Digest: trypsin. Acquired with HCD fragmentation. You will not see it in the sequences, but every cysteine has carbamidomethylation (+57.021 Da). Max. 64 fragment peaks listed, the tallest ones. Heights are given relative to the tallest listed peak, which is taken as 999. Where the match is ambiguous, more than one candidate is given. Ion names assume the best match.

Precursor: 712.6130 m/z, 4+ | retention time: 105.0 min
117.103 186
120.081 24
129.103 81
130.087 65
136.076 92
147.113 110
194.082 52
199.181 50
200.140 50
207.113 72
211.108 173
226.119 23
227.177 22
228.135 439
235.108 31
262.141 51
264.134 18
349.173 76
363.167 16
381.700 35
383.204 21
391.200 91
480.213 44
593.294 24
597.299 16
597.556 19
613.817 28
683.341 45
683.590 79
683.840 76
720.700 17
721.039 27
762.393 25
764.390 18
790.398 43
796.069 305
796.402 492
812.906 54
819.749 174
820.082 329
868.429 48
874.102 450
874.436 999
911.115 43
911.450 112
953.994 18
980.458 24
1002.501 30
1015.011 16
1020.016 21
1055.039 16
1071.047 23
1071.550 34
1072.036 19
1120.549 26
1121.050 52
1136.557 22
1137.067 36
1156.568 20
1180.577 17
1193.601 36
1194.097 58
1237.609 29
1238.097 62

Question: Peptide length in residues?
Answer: Residues: 25.

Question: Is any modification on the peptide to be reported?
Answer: None.

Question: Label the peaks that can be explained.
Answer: 147.113 y1, 262.141 y2, 349.173 y3, 480.213 y4, 593.294 y5, 868.429 y7, 613.817 y10 2+, 812.906 y14 2+, 1002.501 y18 2+, 720.700 y19 3+, 1193.601 y21 2+, 796.069 y21 3+, 819.749 y22 3+, 874.102 y23 3+, 228.135 b2, 391.200 b3, 129.103 y1-H2O, 130.087 y1-NH3, 1071.550 y19-H2O 2+, 1072.036 y19-NH3 2+, 1136.557 y20-NH3 2+, 211.108 b2-NH3, 200.140 a2, 207.113 int. YA-CO, 226.119 int. PQ, 235.108 int. YA, 363.167 int. QYA, 383.204 int. PER, 120.081 imm F, 136.076 imm Y, 721.039 y19 3+ isotope, 796.402 y21 3+ isotope, 820.082 y22 3+ isotope, 874.436 y23 3+ isotope, 1137.067 y20-NH3 2+ isotope, 1194.097 y21 2+ isotope

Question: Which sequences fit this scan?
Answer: VQYAPERPGPQPTAETTRQFLMSDK [very strong]

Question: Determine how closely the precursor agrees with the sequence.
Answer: The theoretical value, m/z 712.6078, yields a relative error of +7.3 ppm.